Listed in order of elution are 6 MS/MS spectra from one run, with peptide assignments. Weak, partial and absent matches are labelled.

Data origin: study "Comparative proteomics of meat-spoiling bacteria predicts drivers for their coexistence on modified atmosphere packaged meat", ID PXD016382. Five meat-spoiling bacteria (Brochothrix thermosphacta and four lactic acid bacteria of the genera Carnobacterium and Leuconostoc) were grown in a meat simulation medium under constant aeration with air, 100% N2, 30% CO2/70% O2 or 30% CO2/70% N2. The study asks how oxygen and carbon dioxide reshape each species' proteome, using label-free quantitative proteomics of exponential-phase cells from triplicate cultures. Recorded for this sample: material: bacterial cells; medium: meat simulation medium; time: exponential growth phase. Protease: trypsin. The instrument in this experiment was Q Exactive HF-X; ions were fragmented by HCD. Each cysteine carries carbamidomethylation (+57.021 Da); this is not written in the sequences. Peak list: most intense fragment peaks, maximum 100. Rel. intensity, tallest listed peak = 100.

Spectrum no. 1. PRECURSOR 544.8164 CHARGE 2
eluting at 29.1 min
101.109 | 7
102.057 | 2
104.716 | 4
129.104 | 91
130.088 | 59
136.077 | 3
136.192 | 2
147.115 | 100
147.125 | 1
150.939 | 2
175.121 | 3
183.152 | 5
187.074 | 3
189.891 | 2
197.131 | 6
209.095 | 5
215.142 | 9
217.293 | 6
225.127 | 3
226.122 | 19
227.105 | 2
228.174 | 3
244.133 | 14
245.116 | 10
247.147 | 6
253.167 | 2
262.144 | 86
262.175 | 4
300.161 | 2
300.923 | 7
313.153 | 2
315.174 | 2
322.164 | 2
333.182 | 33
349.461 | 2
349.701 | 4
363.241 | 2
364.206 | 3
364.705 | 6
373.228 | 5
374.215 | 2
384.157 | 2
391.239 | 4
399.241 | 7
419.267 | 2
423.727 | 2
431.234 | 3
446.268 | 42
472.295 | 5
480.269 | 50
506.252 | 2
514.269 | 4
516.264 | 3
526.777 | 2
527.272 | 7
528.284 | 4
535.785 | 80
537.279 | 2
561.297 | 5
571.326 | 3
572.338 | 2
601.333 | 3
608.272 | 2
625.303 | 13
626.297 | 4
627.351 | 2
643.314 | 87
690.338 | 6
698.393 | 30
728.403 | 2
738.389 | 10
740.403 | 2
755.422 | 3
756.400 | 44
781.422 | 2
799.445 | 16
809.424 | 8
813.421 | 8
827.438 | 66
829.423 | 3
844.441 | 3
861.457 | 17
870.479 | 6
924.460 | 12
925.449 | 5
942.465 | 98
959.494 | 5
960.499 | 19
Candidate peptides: no reliable match
Observed mass: 1087.618 Da

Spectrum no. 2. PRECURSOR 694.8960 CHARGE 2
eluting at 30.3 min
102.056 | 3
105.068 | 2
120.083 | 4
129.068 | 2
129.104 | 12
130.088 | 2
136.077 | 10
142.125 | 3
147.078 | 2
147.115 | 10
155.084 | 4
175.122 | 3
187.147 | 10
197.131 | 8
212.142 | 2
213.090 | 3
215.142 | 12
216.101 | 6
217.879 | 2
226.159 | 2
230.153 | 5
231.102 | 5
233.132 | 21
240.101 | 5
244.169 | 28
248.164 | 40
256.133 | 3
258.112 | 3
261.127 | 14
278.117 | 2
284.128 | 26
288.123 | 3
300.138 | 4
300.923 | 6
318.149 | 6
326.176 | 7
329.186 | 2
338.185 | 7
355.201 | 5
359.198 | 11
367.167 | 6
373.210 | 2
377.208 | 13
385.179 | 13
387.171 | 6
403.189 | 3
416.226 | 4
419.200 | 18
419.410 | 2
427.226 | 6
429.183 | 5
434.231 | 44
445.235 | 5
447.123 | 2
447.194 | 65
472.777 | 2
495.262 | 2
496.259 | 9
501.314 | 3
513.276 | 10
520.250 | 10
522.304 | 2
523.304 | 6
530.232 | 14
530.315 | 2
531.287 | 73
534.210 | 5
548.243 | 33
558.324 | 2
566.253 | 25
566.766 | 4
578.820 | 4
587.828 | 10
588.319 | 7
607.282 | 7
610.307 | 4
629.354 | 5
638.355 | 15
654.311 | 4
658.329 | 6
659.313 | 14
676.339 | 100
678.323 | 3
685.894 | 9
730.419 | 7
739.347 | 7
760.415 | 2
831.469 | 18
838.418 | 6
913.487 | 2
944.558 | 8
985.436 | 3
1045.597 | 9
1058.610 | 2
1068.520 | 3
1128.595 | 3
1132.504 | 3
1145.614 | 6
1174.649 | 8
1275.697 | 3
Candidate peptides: {"LTETLTTQKEPK": "almost certain"}
Molecular formula: C60H105N15O22
Matched intensity: 24%
Bond coverage: 11 of 11
Observed mass: 1387.777 Da
What each peak is:
- 244.169: y2
- 831.469: y7
- 638.355: y11 2+
- 129.104: y1-H2O
- 215.142: b2
- 587.828: y10 2+
- 187.147: a2
- 147.115: y1
- 685.894: p-H2O 2+
- 1045.597: y9
- 1174.649: y10
- 197.131: b2-H2O
- 944.558: y8
- 326.176: b3-H2O
- 730.419: y6
- 1145.614: b10
- 523.304: y9 2+
- 427.226: b4-H2O
- 445.235: b4
- 355.201: y3-H2O
- 629.354: y11-H2O 2+
- 578.820: y10-H2O 2+
- 1275.697: y11
- 501.314: y4
- 102.056: imm E
- 1128.595: b10-NH3
- 130.088: y1-NH3
- 558.324: b5
- 373.210: y3
- 760.415: b7
- 226.159: y2-H2O
- 472.777: y8 2+

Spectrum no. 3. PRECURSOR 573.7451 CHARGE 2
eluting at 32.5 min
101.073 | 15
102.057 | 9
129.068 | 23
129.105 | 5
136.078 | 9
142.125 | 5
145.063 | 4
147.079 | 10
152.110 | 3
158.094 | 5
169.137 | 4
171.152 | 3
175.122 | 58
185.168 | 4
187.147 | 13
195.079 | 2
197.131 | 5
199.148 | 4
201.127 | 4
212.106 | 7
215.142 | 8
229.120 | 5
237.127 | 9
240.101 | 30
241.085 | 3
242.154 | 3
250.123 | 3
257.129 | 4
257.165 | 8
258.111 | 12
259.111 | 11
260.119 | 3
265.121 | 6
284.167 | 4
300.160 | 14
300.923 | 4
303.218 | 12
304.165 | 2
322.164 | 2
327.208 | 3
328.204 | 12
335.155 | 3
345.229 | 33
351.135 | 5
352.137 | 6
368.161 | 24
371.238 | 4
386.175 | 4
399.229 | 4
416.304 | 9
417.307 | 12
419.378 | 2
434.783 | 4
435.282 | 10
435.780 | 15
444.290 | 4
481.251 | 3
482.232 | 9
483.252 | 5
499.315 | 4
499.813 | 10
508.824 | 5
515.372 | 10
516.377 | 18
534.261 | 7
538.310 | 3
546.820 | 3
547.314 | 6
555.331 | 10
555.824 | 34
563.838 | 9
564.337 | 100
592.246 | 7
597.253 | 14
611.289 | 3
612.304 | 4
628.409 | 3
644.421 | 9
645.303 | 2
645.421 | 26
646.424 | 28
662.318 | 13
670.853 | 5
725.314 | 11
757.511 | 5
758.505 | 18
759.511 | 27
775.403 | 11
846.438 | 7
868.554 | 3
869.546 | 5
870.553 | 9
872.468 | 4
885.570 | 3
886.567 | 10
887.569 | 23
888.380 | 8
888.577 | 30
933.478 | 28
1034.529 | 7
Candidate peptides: {"SGNYQDFCR": "highly likely"}
Molecular formula: C47H67N15O17S
Matched intensity: 13%
Bond coverage: 6 of 8
Source protein: Uncharacterized protein (CNY62_02515, A0A291BW72)
Species: Brochothrix thermosphacta
Observed mass: 1145.476 Da
What each peak is:
- 175.122: y1
- 101.073: imm Q
- 597.253: y4
- 259.111: b3
- 725.314: y5
- 136.078: imm Y
- 888.380: y6
- 158.094: y1-NH3
- 145.063: b2
- 335.155: y2

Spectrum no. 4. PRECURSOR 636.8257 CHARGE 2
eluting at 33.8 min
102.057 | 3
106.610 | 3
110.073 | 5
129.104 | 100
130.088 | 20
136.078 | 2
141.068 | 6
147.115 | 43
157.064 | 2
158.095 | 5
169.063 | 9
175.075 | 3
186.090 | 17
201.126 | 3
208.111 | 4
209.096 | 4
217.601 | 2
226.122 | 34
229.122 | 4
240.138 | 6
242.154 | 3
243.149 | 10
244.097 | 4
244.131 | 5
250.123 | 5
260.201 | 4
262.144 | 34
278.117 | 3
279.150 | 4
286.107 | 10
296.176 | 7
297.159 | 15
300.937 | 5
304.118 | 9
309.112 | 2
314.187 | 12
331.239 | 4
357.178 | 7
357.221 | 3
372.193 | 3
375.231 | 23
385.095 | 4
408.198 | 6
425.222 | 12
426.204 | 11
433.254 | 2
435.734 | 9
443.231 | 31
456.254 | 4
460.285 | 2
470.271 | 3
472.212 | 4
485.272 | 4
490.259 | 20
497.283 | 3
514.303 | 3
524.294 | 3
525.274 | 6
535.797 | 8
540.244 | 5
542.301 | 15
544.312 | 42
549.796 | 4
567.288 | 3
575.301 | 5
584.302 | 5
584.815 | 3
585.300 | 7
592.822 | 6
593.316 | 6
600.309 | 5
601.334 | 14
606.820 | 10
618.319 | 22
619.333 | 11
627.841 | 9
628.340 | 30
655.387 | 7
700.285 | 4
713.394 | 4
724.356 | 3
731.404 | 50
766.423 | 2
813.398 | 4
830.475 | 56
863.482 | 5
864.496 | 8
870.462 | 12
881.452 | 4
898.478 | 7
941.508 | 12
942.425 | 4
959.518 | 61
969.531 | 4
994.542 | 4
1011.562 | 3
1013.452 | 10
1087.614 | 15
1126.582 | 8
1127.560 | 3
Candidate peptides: {"SSEVHCIEAIK": "highly likely"}
Molecular formula: C53H89N15O19S
Matched intensity: 25%
Bond coverage: 10 of 10
Observed mass: 1271.637 Da
What each peak is:
- 129.104: y1-H2O
- 147.115: y1
- 130.088: y1-NH3
- 870.462: y7
- 1013.452: b9
- 286.107: b3-H2O
- 304.118: b3
- 435.734: y7 2+
- 593.316: y10 2+
- 584.302: y10-H2O 2+
- 110.073: imm H
- 540.244: b5
- 942.425: b8
- 485.272: y8 2+
- 549.796: y9 2+
- 969.531: y8
- 700.285: b6
- 331.239: y3
- 260.201: y2
- 102.057: imm E
- 175.075: b2
- 460.285: y4
- 157.064: b2-H2O
Probably mixed in: ANKEVLQDIDK (2+, m/z 636.85): b2 186.090, y2 262.144, b3 314.187, y3 375.231, b4 443.231, y4 490.259, b5 542.301, y5 618.319, b6 655.387, y6 731.404, y7 830.475, b8 898.478, y8 959.518, b9 1011.562, y9 1087.614

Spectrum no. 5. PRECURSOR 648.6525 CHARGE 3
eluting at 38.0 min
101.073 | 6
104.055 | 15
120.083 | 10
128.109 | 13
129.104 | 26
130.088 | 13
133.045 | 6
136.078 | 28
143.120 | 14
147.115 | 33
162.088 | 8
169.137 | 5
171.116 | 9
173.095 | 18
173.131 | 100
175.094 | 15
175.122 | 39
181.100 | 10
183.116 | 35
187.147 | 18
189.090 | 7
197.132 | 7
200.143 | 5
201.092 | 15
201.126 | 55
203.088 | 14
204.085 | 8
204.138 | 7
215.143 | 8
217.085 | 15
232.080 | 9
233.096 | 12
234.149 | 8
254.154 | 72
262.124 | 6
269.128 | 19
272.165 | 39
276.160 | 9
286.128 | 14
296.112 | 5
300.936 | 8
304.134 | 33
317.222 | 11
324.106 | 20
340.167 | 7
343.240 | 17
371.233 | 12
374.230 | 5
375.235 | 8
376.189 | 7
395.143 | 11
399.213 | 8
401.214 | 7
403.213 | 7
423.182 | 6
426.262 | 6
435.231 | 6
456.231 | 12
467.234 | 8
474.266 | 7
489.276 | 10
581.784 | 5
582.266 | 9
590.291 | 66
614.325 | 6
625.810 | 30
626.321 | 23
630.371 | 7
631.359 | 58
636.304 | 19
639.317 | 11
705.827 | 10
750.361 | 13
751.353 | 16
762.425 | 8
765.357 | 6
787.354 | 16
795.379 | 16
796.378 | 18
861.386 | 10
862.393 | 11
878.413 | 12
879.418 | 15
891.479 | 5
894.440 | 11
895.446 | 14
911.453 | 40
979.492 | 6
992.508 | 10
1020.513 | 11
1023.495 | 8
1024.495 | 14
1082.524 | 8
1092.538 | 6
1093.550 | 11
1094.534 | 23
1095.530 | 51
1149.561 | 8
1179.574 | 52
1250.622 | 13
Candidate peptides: {"VTAVYCAPGNPGMHGDGIK": "almost certain"}
Molecular formula: C83H130N24O26S2
Matched intensity: 52%
Bond coverage: 11 of 18
Source protein: Phosphoribosylamine--glycine ligase (purD, A0A1D2LE71)
Species: Brochothrix thermosphacta
Observed mass: 1942.936 Da
What each peak is:
- 173.131: a2
- 254.154: b3-H2O
- 590.291: y12 2+
- 201.126: b2
- 1179.574: y12
- 911.453: y9
- 272.165: b3
- 183.116: b2-H2O
- 147.115: y1
- 625.810: y13 2+
- 136.078: imm Y
- 129.104: y1-H2O
- 324.106: internal-YC
- 269.128: internal-PGN
- 173.095: internal-TA
- 343.240: a4
- 787.354: y15 2+
- 104.055: imm M
- 143.120: internal-AV-CO
- 286.128: internal-PGM
- 1250.622: y13
- 130.088: y1-NH3
- 371.233: b4
- 456.231: y9 2+
- 395.143: internal-YCA
- 317.222: y3
- 705.827: y14 2+
- 489.276: y5
- 232.080: internal-CA
- 171.116: internal-AV
- 1082.524: y11
- 204.085: internal-CA-CO
- 340.167: internal-APGN
- 435.231: internal-TAVY
- 133.045: imm C(cam)
- 296.112: internal-YC-CO

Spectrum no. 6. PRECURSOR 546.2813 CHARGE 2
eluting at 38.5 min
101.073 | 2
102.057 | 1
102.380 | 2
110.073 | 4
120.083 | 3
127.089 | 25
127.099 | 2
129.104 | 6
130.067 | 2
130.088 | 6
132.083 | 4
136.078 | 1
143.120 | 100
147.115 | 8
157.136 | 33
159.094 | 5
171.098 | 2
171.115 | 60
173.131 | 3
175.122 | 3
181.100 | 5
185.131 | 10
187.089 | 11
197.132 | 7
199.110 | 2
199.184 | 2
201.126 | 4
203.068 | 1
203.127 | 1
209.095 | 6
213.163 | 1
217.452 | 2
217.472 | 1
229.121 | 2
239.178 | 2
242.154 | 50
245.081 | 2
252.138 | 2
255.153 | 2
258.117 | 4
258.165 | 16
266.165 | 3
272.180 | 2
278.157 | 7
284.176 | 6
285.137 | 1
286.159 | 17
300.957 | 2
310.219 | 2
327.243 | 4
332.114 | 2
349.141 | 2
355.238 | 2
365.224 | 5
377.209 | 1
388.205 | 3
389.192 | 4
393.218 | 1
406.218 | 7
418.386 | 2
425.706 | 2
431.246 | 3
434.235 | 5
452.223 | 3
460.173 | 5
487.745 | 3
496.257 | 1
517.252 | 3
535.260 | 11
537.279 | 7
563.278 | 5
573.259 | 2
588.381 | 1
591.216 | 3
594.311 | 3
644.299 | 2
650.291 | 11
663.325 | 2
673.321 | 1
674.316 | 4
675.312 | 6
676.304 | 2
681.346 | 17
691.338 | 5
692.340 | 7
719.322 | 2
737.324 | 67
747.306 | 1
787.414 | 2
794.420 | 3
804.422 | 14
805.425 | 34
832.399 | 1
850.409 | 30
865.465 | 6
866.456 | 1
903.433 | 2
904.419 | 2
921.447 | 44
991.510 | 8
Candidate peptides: {"GIALSDEQMK": "almost certain"}
Molecular formula: C45H78N12O17S
Matched intensity: 62%
Bond coverage: 8 of 9
Source protein: Ribosomal RNA small subunit methyltransferase G (rsmG, A0A1D2KFJ5)
Species: Brochothrix thermosphacta
Observed mass: 1090.548 Da
What each peak is:
- 143.120: a2
- 737.324: y6
- 171.115: b2
- 242.154: b3
- 921.447: y8
- 157.136: internal-IA-CO
- 850.409: y7
- 535.260: y4
- 650.291: y5
- 185.131: internal-IA
- 147.115: y1
- 278.157: y2
- 537.279: p-H2O 2+
- 406.218: y3
- 129.104: y1-H2O
- 130.088: y1-NH3
- 460.173: internal-SDEQ
- 327.243: a4
- 201.126: internal-LS
- 389.192: y3-NH3
- 452.223: y8-H2O 2+
- 388.205: y3-H2O
- 517.252: y4-H2O
- 173.131: internal-LS-CO
- 332.114: internal-SDE
- 903.433: y8-H2O
- 425.706: y7 2+
- 245.081: internal-DE
- 904.419: y8-NH3
- 101.073: imm Q
- 355.238: b4
- 203.068: internal-SD
- 102.057: imm E
- 832.399: y7-H2O
Probably mixed in: VWLQEGTEK (2+, m/z 545.29): b2 286.159, y3 377.209, y5 563.278, y6 691.338, y7 804.422